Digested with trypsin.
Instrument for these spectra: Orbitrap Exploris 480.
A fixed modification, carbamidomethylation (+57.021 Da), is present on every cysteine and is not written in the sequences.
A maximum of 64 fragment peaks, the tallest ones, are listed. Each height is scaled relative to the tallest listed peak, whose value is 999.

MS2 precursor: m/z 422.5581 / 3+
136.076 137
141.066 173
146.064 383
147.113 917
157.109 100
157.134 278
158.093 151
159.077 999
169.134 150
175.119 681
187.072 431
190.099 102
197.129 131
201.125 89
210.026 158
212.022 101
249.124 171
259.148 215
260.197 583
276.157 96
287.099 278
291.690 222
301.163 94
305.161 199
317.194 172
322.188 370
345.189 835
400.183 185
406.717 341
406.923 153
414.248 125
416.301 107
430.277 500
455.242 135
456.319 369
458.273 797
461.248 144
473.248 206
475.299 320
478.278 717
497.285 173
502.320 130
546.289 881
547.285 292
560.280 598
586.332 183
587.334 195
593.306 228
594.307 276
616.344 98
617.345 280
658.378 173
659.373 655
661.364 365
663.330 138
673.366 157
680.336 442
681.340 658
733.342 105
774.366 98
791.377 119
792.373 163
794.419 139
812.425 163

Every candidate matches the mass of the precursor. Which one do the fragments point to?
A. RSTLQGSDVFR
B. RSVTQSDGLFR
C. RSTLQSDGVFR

Answer: C

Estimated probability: 0.99
Peak annotations: 157.109 is y1-H2O, 158.093 is y1-NH3, 175.119 is y1, 305.161 is y2-NH3, 317.194 is a3, 322.188 is y2, 345.189 is b3, 430.277 is a4, 458.273 is b4, 461.248 is y8^2, 478.278 is y4, 586.332 is b5, 593.306 is y5, 673.366 is b6, 680.336 is y6, 791.377 is y7-NH3